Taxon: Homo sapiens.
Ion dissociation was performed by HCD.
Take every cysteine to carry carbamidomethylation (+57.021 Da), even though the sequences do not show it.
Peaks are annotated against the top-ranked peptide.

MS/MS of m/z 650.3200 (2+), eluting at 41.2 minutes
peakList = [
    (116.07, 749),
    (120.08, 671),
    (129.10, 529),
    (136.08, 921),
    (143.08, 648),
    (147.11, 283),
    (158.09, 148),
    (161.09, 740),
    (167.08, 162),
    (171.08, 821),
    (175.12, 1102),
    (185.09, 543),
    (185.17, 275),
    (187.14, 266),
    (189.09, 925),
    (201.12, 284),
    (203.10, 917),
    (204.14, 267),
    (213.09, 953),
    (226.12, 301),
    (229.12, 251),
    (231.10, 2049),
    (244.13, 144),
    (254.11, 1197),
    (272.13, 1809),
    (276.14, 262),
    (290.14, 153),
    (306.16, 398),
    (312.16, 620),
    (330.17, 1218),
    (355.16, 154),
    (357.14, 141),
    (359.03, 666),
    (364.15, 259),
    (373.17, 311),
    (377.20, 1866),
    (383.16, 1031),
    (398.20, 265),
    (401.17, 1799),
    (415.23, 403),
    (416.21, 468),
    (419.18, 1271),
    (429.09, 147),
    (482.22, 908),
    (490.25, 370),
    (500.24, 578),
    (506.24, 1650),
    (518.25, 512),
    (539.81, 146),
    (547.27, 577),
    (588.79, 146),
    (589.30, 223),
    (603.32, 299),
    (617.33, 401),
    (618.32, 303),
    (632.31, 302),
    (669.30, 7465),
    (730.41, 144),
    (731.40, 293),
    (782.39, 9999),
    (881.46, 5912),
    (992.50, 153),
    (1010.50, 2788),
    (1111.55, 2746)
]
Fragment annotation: 175.12 -> y1 +R | 306.16 -> y2 +M | 377.20 -> y3 +A | 506.24 -> y4 +E | 669.30 -> y5 +Y | 782.39 -> y6 +I | 881.46 -> y7 +V | 1010.50 -> y8 +E | 1111.55 -> y9 +T | 189.09 -> b2 +ST | 290.14 -> b3 +T | 419.18 -> b4 +E | 518.25 -> b5 +V | 158.09 -> y1-NH3 | 992.50 -> y8-H2O | 547.27 -> y9-H2O²⁺ | 171.08 -> b2-H2O | 272.13 -> b3-H2O | 401.17 -> b4-H2O | 500.24 -> b5-H2O | 161.09 -> a2 | 490.25 -> a5 | 185.09 -> int. TT-H2O | 201.12 -> int. EV-CO | 203.10 -> int. TT | 213.09 -> int. TE-H2O | 229.12 -> int. EV | 231.10 -> int. TE | 312.16 -> int. TEV-H2O | 330.17 -> int. TEV | 364.15 -> int. YEA | 136.08 -> immonium Y
Match: STTEVIYEAMR (very high, 99%)
Modified residues: none; Molecular formula: C55H90N14O20S; Theoretical neutral mass: 1298.6177 Da; Explained intensity: 81%; Organism: Homo sapiens; Measured neutral mass: 1298.625 Da